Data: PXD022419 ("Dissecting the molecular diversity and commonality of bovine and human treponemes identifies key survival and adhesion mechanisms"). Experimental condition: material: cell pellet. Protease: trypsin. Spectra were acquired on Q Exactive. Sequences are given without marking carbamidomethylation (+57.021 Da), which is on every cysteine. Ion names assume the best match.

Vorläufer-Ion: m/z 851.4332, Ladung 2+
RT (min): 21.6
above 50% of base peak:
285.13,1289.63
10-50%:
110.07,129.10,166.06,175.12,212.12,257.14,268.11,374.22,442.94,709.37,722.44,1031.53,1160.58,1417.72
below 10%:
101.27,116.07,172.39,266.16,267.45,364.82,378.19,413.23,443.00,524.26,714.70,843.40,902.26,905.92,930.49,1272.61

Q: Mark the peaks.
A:
- 175.12: y1 +R
- 374.22: y3 +AQ
- 930.49: y8
- 1031.53: y9 +T
- 1160.58: y10 +E
- 1289.63: y11 +E
- 1417.72: y12 +K
- 709.37: y12²⁺
- 285.13: b2 +FH
- 413.23: b3 +K
- 843.40: b7
- 1272.61: y11-NH3
- 524.26: b4-H2O
- 257.14: a2
- 266.16: int HK
- 110.07: H immonium

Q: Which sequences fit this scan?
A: FHKEETAKELDAQR [0.99]

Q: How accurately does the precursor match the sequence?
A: Using the theoretical m/z of 851.4314, one obtains an error of +2.1 ppm.

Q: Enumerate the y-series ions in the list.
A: y1, y3, y8, y9, y10, y11 and y12.